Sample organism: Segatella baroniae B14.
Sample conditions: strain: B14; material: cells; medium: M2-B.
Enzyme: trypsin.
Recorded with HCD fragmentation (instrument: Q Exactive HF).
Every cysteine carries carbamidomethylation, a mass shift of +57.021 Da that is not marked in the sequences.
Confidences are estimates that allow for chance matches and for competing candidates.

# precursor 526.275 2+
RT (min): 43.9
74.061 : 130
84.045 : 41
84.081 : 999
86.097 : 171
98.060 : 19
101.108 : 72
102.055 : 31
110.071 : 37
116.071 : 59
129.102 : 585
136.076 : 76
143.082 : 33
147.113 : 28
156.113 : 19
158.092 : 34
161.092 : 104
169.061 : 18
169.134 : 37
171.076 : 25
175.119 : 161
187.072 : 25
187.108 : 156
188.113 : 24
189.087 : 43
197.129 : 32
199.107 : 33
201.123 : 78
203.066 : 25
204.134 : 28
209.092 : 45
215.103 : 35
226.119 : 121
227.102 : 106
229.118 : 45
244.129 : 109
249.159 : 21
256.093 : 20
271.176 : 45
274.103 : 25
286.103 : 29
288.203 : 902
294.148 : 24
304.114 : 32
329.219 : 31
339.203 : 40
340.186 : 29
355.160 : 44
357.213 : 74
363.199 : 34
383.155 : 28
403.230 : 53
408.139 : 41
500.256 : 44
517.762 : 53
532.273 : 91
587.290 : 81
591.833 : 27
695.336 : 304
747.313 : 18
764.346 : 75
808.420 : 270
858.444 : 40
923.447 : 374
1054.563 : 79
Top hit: KDIYEDLR
Match confidence: 99%
Could also be: -
Mods: none; Molecular formula: C46H74N12O16; Theoretical neutral mass: 1050.5346 Da; Share of listed intensity explained: 68%; Backbone bonds with an ion: 7 of 7; Neutral mass: 1050.535 Da
Assigned peaks: 84.081 imm(K-NH3), 288.203 y(2), 923.447 y(7), 695.336 y(5), 808.420 y(6), 86.097 imm(L/I), 175.119 y(1), 226.119 b(2)-H2O, 244.129 b(2), 227.102 b(2)-NH3, 532.273 y(4), 201.123 internal-DI-CO, 136.076 imm(Y), 764.346 b(6), 357.213 b(3), 101.108 a(1), 517.762 parent-NH3^2, 403.230 y(3), 271.176 y(2)-NH3, 229.118 internal-DI, 84.045 imm(E-H2O), 408.139 internal-YED, 339.203 b(3)-H2O, 158.092 y(1)-NH3, 102.055 imm(E), 329.219 a(3), 340.186 b(3)-NH3, 747.313 b(6)-NH3